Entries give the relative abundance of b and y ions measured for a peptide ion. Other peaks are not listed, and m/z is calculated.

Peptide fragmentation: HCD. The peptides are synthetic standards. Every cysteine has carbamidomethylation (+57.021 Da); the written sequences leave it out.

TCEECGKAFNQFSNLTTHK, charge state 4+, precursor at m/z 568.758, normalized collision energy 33
147.1128;18 [y1] 262.0856;68 [b2] 284.1717;44 [y2] 300.1792;2 [y5++]
357.2007;7 [y6++] 385.2194;29 [y3] 391.1282;19 [b3] 400.7167;12 [y7++]
433.1626;3 [b7++] 468.6811;9 [b8++] 474.2509;6 [y8++] 486.2671;72 [y4]
512.6037;6 [y13+++] 520.1708;12 [b4] 531.6108;4 [y14+++] 542.2153;11 [b9++]
584.9544;3 [y15+++] 599.2368;25 [b10++] 599.3511;29 [y5] 663.2661;22 [b11++]
680.2014;5 [b5] 704.3544;6 [y12++] 713.3940;50 [y6] 768.4019;8 [y13++]
796.9126;5 [y14++] 800.4261;100 [y7] 876.9279;5 [y15++] 936.3550;13 [b8]
947.4945;28 [y8] 1083.4233;7 [b9] 1197.4663;3 [b10]

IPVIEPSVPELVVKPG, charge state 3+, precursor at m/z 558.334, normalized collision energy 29
173.0921;36 [y2] 301.1870;10 [y3] 310.2125;14 [b3] 400.2554;9 [y4]
419.7553;100 [y8++] 499.3239;15 [y5] 552.3392;25 [b5] 612.4079;20 [y6]
736.4240;17 [b7] 835.4924;29 [b8] 838.5033;16 [y8]

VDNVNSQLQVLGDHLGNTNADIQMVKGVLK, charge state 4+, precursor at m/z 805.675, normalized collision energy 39
147.1128;21 [y1] 182.1321;2 [y5+++] 215.1026;62 [b2] 260.1969;22 [y2]
329.1456;100 [b3] 359.2653;4 [y3] 387.7489;1 [y7++] 416.2867;44 [y4]
428.2140;13 [b4] 451.7782;3 [y8++] 542.2569;3 [b5] 544.3817;34 [y5]
565.8337;1 [y10++] 601.3523;1 [y11++] 629.2889;3 [b6] 643.4501;15 [y6]
774.4906;15 [y7] 845.4314;2 [b16++] 850.9718;1 [y16++] 902.5492;12 [y8]
919.5013;3 [y17++] 987.5013;1 [b28+++] 998.4902;1 [b9] 1005.5255;5 [y19++]
1015.6332;8 [y9] 1062.0675;5 [y20++] 1111.6017;3 [y21++] 1130.6602;7 [y10]
1175.6310;2 [y22++] 1201.6973;4 [y11] 1232.1731;2 [y23++] 1315.7402;3 [y12]
1416.7880;3 [y13] 1530.8308;1 [y14] 1587.8523;7 [y15] 1700.9364;2 [y16]

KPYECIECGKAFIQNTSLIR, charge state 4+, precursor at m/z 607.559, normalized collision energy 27
175.1190;17 [y1] 226.1550;8 [b2] 288.2030;12 [y2] 401.2871;32 [y3]
416.2378;8 [y7++] 460.7128;9 [b7++] 488.3191;100 [y4] 518.2609;15 [b4]
540.7281;7 [b8++] 589.3668;29 [y5] 647.3062;15 [b16+++] 678.2916;45 [b5]
703.4097;71 [y6] 742.3391;93 [b12++] 754.4061;28 [y13++] 791.3756;37 [b6]
798.8811;61 [b13++] 818.9274;10 [y14++] 831.4683;13 [y7] 862.9104;21 [b14++]
919.9318;15 [b15++] 920.4182;42 [b7]

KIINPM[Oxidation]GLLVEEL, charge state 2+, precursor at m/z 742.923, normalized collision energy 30
132.1019;62 [y1] 242.1863;6 [b2] 261.1445;31 [y2] 355.2704;29 [b3]
357.2044;2 [b6++] 385.7151;11 [b7++] 390.1871;26 [y3] 442.2571;38 [b8++]
469.3133;21 [b4] 489.2555;8 [y4] 498.7992;43 [b9++] 548.3334;26 [b10++]
566.3661;2 [b5] 602.3396;6 [y5] 612.8547;17 [b11++] 677.3760;11 [b12++]
713.4014;14 [b6] 770.4229;20 [b7] 772.4451;2 [y7] 883.5070;64 [b8]
996.5911;100 [b9] 1016.5333;15 [y9] 1095.6594;69 [b10] 1130.5762;4 [y10]
1224.7020;38 [b11] 1353.7446;6 [b12]

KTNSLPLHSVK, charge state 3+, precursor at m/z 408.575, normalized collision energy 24
147.1128;10 [y1] 216.1161;1 [b4++] 230.1499;2 [b2] 235.6397;12 [y4++]
246.1812;2 [y2] 272.6581;4 [b5++] 292.1818;1 [y5++] 321.1845;6 [b6++]
333.2133;15 [y3] 340.7081;57 [y6++] 344.1928;2 [b3] 377.7265;1 [b7++]
397.2502;2 [y7++] 431.2249;51 [b4] 440.7662;2 [y8++] 446.2560;5 [b8++]
470.2722;36 [y4] 489.7720;8 [b9++] 497.7876;7 [y9++] 539.3062;7 [b10++]
544.3090;33 [b5] 548.3115;22 [y10++] 583.3562;16 [y5] 641.3617;2 [b6]
680.4090;100 [y6] 754.4457;7 [b7] 793.4930;3 [y7] 880.5251;6 [y8]
994.5680;1 [y9]

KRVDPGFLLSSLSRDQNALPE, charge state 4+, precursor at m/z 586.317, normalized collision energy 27
148.0604;8 [y1] 245.1132;100 [y2] 358.1973;2 [y3] 400.7243;2 [b7++]
457.2664;8 [b8++] 499.2987;7 [b4] 513.8083;13 [b9++] 557.3244;7 [b10++]
600.6636;3 [b16+++] 600.8404;4 [b11++] 638.6779;25 [b17+++] 653.3729;1 [b6]
657.3824;6 [b12++] 662.3569;27 [b18+++] 671.3359;1 [y6] 700.8984;2 [b13++]
732.4026;2 [b20+++] 778.9490;2 [b14++] 800.4413;2 [b7] 836.4625;2 [b15++]
900.4918;6 [b16++] 913.5254;2 [b8] 957.5132;7 [b17++] 993.0318;34 [b18++]
1026.6095;1 [b9]

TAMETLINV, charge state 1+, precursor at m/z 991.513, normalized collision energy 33
173.0921;75 [b2] 304.1326;52 [b3] 433.1751;70 [b4] 534.2228;71 [b5]
647.3069;100 [b6]

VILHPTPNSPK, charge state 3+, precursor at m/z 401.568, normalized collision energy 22
147.1128;3 [y1] 213.1598;16 [b2] 244.1656;3 [y2] 271.6503;3 [y5++]
331.1976;3 [y3] 331.2052;3 [b6++] 370.7005;16 [y7++] 439.2299;29 [y8++]
445.2405;2 [y4] 463.3027;3 [b4] 495.7720;78 [y9++] 542.2933;20 [y5]
552.3140;86 [y10++] 643.3409;3 [y6] 661.4032;1 [b6] 740.3937;100 [y7]
877.4526;2 [y8]

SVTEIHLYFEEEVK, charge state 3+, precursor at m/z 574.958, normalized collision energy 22
147.1128;1 [y1] 187.1077;13 [b2] 246.1812;1 [y2] 288.1554;1 [b3]
375.2238;1 [y3] 390.6924;1 [y6++] 417.1980;1 [b4] 504.2664;1 [y4]
528.7661;1 [y8++] 597.2955;2 [y9++] 633.3090;1 [y5] 653.8375;5 [y10++]
667.3409;1 [b6] 718.3588;4 [y11++] 739.3459;1 [b12++] 768.8827;100 [y12++]
780.3774;2 [y6] 818.4169;1 [y13++] 943.4407;2 [y7] 1056.5248;1 [y8]
1193.5837;1 [y9] 1306.6677;1 [y10]